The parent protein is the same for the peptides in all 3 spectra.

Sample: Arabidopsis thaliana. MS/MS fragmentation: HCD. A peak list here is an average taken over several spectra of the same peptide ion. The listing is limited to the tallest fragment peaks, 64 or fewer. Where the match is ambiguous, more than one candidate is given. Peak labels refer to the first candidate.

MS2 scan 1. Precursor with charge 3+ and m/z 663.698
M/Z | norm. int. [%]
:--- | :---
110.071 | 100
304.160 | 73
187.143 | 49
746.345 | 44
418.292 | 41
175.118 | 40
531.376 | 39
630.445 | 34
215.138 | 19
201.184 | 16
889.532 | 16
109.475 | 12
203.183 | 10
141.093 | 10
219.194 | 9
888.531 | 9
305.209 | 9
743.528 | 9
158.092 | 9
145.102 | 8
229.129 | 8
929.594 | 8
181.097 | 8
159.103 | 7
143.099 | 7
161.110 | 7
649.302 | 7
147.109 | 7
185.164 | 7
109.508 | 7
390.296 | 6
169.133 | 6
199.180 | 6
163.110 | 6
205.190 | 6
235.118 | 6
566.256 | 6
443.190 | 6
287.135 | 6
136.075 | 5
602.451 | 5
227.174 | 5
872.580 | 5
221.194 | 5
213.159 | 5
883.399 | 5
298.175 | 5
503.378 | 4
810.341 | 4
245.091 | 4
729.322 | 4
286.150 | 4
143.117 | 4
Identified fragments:
- y1, 175.118
- y2, 304.160
- y4, 566.256
- y6, 810.341
- b1, 418.292
- b2, 531.376
- b3, 630.445
- b4, 743.528
- b5, 872.580
- b6, 929.594
- y1-NH3, 158.092
- y2-H2O, 286.150
- y2-NH3, 287.135
- y6-CH4SO, 746.345
- y7-CH4SO, 883.399
- a1, 390.296
- a2, 503.378
- a3, 602.451
- internal LV-CO, 185.164
- internal LV, 213.159
- internal HP, 235.118
- internal PM(+15.99), 245.091
- Imm-H, 110.071
- tag ion, 305.209
Best hit: (+304.21)-ILVIEGLHPM(+15.99)FDER (99%)

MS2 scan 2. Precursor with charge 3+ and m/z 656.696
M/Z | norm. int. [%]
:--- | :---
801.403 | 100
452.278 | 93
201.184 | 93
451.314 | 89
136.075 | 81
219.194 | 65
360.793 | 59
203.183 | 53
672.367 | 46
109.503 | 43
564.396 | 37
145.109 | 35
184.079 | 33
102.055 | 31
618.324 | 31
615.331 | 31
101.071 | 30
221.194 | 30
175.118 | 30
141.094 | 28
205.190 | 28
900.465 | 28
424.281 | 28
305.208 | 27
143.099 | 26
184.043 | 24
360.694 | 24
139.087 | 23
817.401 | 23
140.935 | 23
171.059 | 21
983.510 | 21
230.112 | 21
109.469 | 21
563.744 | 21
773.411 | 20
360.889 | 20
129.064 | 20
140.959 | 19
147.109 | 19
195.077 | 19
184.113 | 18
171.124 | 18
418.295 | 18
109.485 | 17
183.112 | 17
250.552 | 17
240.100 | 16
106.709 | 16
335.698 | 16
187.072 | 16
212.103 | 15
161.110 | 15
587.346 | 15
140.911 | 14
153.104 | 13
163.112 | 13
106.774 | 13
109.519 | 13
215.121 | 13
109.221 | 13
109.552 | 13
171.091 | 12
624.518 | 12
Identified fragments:
- y1, 451.314
- y2, 564.396
- b1, 452.278
- b2, 615.331
- b3, 672.367
- b4, 801.403
- b5, 900.465
- b6-H2O, 983.510
- a1, 424.281
- a2, 587.346
- a4, 773.411
- Imm-Q, 101.071
- Imm-E, 102.055
- Imm-Y, 136.075
- tag ion, 305.208
Best hit: (+304.21)-FYGEVTQQM(+15.99)LK(+304.21) (99%)

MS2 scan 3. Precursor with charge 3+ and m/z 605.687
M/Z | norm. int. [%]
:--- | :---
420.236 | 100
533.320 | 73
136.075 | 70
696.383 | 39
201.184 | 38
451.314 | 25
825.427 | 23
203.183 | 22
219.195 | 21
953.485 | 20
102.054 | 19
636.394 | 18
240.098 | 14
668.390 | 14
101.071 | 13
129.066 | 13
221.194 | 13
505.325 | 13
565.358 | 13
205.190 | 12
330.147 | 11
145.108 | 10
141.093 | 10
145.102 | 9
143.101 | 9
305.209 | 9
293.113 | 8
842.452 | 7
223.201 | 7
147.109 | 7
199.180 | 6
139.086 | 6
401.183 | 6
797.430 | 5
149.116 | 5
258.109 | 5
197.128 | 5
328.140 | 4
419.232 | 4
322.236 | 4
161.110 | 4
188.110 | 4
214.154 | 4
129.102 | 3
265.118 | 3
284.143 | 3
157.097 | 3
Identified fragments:
- y1, 451.314
- y2, 565.358
- y3, 636.394
- b1, 420.236
- b2, 533.320
- b3, 696.383
- b4, 825.427
- b5, 953.485
- a2, 505.325
- a3, 668.390
- a4, 797.430
- internal EQ-H2O, 240.098
- internal EQ, 258.109
- internal YE-CO, 265.118
- internal YE, 293.113
- Imm-Q, 101.071
- Imm-E, 102.054
- Imm-Y, 136.075
- tag ion, 305.209
Best hit: (+304.21)-DLYEQLIANK(+304.21) (99%)

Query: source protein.
Phosphoribulokinase, chloroplastic (At1g32060, P25697).

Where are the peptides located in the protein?
ILVIEGLHPMFDER (166-179), FYGEVTQQMLK (343-353), DLYEQLIANK (377-386).

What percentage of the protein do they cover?
Residue count: 35 covered of 395 total (9%).